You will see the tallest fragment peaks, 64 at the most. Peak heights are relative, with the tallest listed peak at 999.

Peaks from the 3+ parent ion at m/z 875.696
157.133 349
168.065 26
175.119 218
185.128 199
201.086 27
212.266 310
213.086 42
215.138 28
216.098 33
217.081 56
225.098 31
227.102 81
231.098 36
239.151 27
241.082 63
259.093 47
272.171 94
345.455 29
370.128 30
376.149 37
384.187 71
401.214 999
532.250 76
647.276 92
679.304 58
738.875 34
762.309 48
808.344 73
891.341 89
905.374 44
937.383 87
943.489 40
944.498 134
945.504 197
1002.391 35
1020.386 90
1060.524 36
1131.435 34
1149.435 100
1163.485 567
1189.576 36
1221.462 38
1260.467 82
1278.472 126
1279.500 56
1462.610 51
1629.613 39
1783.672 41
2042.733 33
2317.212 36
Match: ALEEEEDDRPYDPEEEYDPER
Assignment confidence: 90%
Modifications: none; Calculated monoisotopic mass: 2624.0674 Da; Share of listed intensity explained: 60%; Backbone bonds with an ion: 8 of 20; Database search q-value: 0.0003; Protein: Death-inducer obliterator 1 (DIDO1, Q9BTC0); Location: 1375-1395; Neutral mass: 2624.066 Da
Fragment ions:
- 157.133: a_2
- 175.119: y_1
- 185.128: b_2
- 213.086: DP internal
- 227.102: PE internal
- 231.098: EE-CO internal
- 241.082: EE-H2O internal
- 259.093: EE internal
- 376.149: PYD internal
- 384.187: y_3-NH3
- 401.214: y_3
- 532.250: DRPY internal
- 679.304: y_5
- 808.344: y_6
- 905.374: y_14++
- 937.383: y_7
- 1163.485: y_9
- 1462.610: b_12

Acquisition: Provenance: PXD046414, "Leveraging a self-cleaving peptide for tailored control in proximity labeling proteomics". The analysed material came from Homo sapiens. Sample details: material: cells; extract: streptavidin pull-down of biotinylated proteins. The digestion used trypsin. The experiment used Q Exactive HF as its mass spectrometer. Where isotope peaks gave a fragment's charge, it was converted to its singly charged m/z.